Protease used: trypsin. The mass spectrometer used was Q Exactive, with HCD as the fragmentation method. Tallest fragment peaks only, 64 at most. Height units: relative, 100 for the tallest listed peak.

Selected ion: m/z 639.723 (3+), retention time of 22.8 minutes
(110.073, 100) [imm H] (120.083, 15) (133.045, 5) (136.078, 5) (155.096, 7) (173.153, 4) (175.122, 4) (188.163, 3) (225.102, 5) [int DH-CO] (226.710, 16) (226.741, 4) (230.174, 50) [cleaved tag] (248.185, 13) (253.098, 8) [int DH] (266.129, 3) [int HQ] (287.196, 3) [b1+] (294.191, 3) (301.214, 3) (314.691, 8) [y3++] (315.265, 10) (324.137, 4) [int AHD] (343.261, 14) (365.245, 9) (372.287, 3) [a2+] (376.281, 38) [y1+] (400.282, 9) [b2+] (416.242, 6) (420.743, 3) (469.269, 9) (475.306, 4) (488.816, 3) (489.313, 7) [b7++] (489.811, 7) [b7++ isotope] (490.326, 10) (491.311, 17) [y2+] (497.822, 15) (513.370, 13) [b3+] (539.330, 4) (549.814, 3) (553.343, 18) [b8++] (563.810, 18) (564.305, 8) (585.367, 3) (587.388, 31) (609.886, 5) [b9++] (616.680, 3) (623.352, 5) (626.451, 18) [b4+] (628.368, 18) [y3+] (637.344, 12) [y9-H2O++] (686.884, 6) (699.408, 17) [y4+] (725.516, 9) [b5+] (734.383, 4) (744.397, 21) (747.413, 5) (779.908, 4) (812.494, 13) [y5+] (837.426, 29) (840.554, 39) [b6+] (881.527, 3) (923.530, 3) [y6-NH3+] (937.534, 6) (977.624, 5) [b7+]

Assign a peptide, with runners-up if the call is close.
[TMT6plex]-GLLLVDHQLAHDK[TMT6plex]
Confidence: 99%